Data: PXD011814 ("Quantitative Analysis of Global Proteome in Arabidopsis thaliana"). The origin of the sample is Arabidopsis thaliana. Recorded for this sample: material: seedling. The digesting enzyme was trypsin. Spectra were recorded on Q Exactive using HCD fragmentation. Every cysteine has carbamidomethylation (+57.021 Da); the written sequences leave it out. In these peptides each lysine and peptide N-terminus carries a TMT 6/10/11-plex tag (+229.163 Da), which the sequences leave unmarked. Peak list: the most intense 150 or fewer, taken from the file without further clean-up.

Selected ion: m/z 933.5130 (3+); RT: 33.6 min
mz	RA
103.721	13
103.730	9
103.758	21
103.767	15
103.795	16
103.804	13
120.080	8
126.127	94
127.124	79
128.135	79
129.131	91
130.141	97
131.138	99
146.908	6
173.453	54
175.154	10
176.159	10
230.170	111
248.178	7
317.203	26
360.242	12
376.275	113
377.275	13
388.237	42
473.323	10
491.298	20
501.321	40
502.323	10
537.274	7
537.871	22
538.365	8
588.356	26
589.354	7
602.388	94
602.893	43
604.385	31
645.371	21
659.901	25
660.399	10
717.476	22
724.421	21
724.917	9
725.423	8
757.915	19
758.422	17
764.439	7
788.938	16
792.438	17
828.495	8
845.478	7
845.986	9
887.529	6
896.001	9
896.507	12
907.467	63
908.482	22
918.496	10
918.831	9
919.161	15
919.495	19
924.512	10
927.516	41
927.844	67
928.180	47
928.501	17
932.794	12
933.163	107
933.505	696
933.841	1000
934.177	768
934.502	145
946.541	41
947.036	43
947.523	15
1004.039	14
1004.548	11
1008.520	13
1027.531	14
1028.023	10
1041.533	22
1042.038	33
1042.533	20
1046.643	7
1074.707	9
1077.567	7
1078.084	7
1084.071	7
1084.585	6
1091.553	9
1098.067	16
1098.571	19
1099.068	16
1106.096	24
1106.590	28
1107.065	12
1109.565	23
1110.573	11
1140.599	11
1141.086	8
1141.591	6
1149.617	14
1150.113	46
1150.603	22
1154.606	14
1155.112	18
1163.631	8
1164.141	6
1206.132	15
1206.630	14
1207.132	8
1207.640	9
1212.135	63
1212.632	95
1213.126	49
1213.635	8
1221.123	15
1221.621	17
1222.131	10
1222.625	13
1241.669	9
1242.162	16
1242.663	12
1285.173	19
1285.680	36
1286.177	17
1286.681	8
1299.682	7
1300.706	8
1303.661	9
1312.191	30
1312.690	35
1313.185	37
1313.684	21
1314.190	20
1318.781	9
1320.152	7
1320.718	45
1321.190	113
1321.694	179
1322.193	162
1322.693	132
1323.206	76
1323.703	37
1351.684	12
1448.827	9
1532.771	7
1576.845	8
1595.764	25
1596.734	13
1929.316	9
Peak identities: 120.080 is imm F, 126.127 is tag reporter, 127.124 is tag reporter, 128.135 is tag reporter, 129.131 is tag reporter, 130.141 is tag reporter, 131.138 is tag reporter, 230.170 is intact tag, 317.203 is b1, 360.242 is a2, 376.275 is y1, 377.275 is y1 13C, 388.237 is b2, 473.323 is a3, 491.298 is y2, 501.321 is b3, 502.323 is b3 13C, 537.871 is y5(2+), 588.356 is b4, 602.388 is y6(2+), 602.893 is y6(2+) 13C, 604.385 is y3, 645.371 is b5, 659.901 is y7(2+), 660.399 is y7(2+) 13C, 717.476 is y4, 724.421 is y8(2+), 724.917 is y8(2+) 13C, 725.423 is y8(2+) 13C2, 788.938 is y9(2+), 792.438 is b6, 845.478 is y10(2+), 845.986 is y10(2+) 13C, 896.001 is y11(2+), 896.507 is y11(2+) 13C, 907.467 is b7, 927.516 is precursor-18(3+), 927.844 is precursor-18(3+) 13C, 928.180 is precursor-18(3+) 13C2, 933.505 is precursor(3+), 933.841 is precursor(3+) 13C, 934.177 is precursor(3+) 13C2, 946.541 is y12(2+), 947.036 is y12(2+) 13C, 1004.039 is y13(2+), 1004.548 is y13(2+) 13C, 1008.520 is b8, 1041.533 is b15(2+), 1042.038 is b15(2+) 13C, 1042.533 is b15(2+) 13C2, 1074.707 is y5, 1077.567 is y14(2+), 1091.553 is b9-18, 1098.067 is b16(2+), 1098.571 is b16(2+) 13C, 1099.068 is b16(2+) 13C2, 1106.096 is y15(2+), 1106.590 is y15(2+) 13C, 1109.565 is b9, 1110.573 is b9 13C, 1140.599 is y16-18(2+), 1141.086 is y16-17(2+), 1141.591 is y16-17(2+) 13C, 1149.617 is y16(2+), 1154.606 is b17(2+), 1155.112 is b17(2+) 13C, 1206.132 is y17(2+), 1206.630 is y17(2+) 13C, 1207.132 is y17(2+) 13C2, 1207.640 is y17(2+) 13C3, 1212.135 is b18(2+), 1212.632 is b18(2+) 13C, 1213.126 is b18(2+) 13C2, 1213.635 is b18(2+) 13C3, 1241.669 is y18(2+), 1242.162 is y18(2+) 13C, 1242.663 is y18(2+) 13C2, 1318.781 is y7, 1323.703 is a11, 1351.684 is b11, 1595.764 is b13
Assignment: SALSGFDTTIEEDEKLLDK, probability 0.99
Modifications: only the fixed ones
Matched intensity: 72%
Cleavages seen: 18 of 18
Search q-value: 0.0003